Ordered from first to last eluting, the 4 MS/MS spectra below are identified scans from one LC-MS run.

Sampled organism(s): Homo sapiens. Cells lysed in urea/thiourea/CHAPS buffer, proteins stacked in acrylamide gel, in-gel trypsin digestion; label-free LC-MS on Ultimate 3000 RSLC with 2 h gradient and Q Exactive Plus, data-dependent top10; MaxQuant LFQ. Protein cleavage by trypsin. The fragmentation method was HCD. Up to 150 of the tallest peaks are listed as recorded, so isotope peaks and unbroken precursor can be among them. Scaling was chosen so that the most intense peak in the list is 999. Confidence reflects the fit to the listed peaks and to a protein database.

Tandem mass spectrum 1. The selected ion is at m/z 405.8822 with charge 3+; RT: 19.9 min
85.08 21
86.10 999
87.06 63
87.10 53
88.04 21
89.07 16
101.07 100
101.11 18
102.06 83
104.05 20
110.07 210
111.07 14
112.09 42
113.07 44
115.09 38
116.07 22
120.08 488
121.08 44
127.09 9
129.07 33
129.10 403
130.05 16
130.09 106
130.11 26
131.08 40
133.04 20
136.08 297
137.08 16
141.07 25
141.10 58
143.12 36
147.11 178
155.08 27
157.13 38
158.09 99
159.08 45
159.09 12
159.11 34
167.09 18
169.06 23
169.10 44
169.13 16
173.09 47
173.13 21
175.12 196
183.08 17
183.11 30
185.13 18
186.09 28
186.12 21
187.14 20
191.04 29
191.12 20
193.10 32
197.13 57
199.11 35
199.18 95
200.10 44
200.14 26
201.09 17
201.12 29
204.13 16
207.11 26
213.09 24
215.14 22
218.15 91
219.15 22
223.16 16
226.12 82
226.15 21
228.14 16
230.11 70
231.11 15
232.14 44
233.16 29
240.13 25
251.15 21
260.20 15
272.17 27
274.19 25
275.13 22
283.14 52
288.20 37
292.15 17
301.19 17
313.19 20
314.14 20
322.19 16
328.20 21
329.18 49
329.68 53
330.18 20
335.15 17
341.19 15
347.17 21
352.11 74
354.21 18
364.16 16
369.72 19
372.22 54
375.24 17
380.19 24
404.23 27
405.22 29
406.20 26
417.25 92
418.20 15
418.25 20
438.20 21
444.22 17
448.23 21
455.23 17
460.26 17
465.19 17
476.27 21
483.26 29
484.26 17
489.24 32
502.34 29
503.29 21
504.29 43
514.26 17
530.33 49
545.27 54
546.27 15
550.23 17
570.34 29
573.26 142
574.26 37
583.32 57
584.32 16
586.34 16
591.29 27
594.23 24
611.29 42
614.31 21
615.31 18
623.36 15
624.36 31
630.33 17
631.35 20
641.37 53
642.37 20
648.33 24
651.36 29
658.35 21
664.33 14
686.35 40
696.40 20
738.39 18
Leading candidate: GAVTGLTATPDGR (prob. 0.98)
Mods: none; Monoisotopic mass: 1214.6255 Da; Protein's organism: Homo sapiens; Order taken from the database: G1-A2, G5-A8
Fragment ions: 86.10 -> Imm-L/I, 87.10 -> Imm-L/I isotope, 88.04 -> Imm-D, 101.07 -> a2+, 112.09 -> Imm-R-NH3, 129.07 -> b2+, 158.09 -> y1-NH3+, 175.12 -> y1+, 200.14 -> a3+, 228.14 -> b3+, 232.14 -> y2+, 301.19 -> a4+, 314.14 -> internal TPD, 329.18 -> b4+, 330.18 -> b4+ isotope, 347.17 -> y3+, 444.22 -> y4+, 545.27 -> y5+, 546.27 -> y5+ isotope
Likely co-fragmented peptide: ASREEILAQAK, charge 3, m/z 405.89; its peaks: 147.11 -> y1+, 159.08 -> b2+, 218.15 -> y2+, 417.25 -> y4+, 530.33 -> y5+, 573.26 -> b5+, 686.35 -> b6+

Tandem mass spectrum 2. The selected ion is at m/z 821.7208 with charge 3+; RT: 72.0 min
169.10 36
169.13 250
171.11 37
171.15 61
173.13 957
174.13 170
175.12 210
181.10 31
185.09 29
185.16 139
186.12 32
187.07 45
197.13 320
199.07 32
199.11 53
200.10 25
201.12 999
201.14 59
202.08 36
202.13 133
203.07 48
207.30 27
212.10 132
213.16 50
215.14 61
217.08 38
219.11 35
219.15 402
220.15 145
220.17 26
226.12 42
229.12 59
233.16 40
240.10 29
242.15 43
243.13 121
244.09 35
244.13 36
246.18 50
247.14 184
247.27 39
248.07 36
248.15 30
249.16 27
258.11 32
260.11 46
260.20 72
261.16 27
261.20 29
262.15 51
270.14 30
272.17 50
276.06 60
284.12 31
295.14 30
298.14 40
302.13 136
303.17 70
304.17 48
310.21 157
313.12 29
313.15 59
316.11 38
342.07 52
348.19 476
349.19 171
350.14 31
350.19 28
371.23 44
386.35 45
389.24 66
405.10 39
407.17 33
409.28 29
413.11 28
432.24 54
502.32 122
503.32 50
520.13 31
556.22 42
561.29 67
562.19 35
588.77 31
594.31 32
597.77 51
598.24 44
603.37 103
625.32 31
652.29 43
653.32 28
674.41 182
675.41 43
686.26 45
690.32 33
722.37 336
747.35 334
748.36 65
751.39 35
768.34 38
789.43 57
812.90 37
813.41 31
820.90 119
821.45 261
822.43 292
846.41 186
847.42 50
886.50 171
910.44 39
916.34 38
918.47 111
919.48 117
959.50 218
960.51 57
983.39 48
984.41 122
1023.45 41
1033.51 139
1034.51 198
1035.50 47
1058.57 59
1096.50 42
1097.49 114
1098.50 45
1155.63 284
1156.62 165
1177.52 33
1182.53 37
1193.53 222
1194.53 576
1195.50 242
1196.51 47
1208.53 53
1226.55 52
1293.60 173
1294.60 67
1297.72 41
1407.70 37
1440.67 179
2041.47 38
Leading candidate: VGSSSSESC[Carbamidomethyl]AQDLPVLVGEEGEVK (prob. 0.90)
Mods: carbamidomethylation on C9; Monoisotopic mass: 2462.1483 Da; Protein's organism: Homo sapiens; Order taken from the database: G2-S3, S4-L13, G21-E22, V23-K24
Fragment ions: 226.12 -> b3-H2O+, 244.13 -> b3+, 246.18 -> y2+, 313.15 -> b4-H2O+, 432.24 -> y4+, 561.29 -> y5+, 690.32 -> y6+, 747.35 -> y7+, 846.41 -> y8+, 847.42 -> y8+ isotope, 959.50 -> y9+, 960.51 -> y9+ isotope, 1058.57 -> y10+, 1155.63 -> y11+, 1156.62 -> y11+ isotope, 1182.53 -> y23++
Likely co-fragmented peptide: TVFVC[Carbamidomethyl]DEDATLELK, charge 2, m/z 820.39; its peaks: 201.12 -> b2+, 260.20 -> y2+, 348.19 -> b3+, 389.24 -> y3+, 502.32 -> y4+, 603.37 -> y5+, 674.41 -> y6+, 789.43 -> y7+, 918.47 -> y8+, 1033.51 -> y9+, 1193.53 -> y10+

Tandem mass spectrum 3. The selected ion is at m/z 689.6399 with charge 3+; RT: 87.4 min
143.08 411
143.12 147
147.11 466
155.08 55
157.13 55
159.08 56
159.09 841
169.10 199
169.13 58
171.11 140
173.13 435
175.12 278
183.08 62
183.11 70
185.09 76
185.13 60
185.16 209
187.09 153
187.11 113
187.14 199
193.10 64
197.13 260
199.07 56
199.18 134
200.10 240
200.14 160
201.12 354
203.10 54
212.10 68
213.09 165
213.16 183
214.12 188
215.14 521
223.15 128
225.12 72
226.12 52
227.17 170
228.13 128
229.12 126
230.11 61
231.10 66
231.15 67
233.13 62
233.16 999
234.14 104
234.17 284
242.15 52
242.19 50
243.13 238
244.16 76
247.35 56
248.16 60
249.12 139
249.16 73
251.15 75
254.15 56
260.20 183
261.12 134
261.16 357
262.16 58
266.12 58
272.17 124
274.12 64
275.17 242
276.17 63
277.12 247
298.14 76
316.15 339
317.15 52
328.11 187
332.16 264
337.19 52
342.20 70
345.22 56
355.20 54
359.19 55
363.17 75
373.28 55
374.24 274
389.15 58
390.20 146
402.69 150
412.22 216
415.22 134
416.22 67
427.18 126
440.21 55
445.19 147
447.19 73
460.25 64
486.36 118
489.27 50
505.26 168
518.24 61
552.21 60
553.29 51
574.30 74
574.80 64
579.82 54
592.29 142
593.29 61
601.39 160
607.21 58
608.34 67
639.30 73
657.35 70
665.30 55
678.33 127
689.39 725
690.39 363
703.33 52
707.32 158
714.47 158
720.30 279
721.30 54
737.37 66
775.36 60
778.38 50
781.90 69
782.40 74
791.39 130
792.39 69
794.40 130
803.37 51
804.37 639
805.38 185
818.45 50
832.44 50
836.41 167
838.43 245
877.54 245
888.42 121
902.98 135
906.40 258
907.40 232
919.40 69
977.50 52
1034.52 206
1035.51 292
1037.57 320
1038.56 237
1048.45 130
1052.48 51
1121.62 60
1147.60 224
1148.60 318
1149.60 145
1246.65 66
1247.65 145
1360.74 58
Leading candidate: IC[Carbamidomethyl]DPYAWLEDPDSEQTK (prob. 0.99)
Mods: carbamidomethylation on C2; Monoisotopic mass: 2065.8939 Da; Protein's organism: Homo sapiens; Order taken from the database: I1-C2, P4-A6, W7-L8, E14-Q15
Fragment ions: 147.11 -> y1+, 159.09 -> Imm-W, 248.16 -> y2+, 274.12 -> b2+, 359.19 -> y3-NH3+, 389.15 -> b3+, 402.69 -> y7++, 505.26 -> y4+, 592.29 -> y5+, 593.29 -> y5+ isotope, 665.30 -> y11-H2O++, 707.32 -> y6+, 720.30 -> b6+, 721.30 -> b6+ isotope, 804.37 -> y7+, 805.38 -> y7+ isotope, 919.40 -> y8+, 1048.45 -> y9+

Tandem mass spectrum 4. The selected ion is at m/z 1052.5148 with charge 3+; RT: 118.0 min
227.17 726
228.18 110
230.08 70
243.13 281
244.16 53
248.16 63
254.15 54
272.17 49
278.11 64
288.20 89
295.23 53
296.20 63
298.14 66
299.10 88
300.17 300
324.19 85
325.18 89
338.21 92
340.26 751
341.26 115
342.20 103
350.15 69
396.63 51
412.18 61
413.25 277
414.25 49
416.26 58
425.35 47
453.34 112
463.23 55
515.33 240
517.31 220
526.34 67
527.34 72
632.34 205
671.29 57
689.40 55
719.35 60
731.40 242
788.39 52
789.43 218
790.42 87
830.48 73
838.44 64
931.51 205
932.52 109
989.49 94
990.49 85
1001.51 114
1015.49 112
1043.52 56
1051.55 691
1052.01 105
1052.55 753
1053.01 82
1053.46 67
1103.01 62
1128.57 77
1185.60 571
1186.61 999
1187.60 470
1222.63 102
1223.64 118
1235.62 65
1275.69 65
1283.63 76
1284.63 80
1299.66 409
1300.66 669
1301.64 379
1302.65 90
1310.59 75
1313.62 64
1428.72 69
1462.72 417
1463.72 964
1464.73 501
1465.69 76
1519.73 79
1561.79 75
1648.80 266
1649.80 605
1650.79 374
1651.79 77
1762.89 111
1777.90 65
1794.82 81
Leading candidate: NDSLYGISNIDTTIEGTSDDLTVVDAASLR (prob. 0.90)
Mods: none; Monoisotopic mass: 3154.5154 Da; Protein's organism: Homo sapiens; Order taken from the database: N1-D2, S3-I14, S18-L21, A26-S28, L29-R30
Fragment ions: 230.08 -> b2+, 288.20 -> y2+, 299.10 -> b3-H2O+, 412.18 -> b4-H2O+, 517.31 -> y5+, 632.34 -> y6+, 731.40 -> y7+, 830.48 -> y8+, 931.51 -> y9+, 1462.72 -> y14+, 1463.72 -> y28++, 1519.73 -> y15+, 1648.80 -> y16+, 1794.82 -> b17+
Likely co-fragmented peptide: LILLWYNPVTEEDVQLR, charge 2, m/z 1051.07; its peaks: 227.17 -> b2+, 340.26 -> b3+, 416.26 -> y3+, 515.33 -> y4+, 1185.60 -> y10+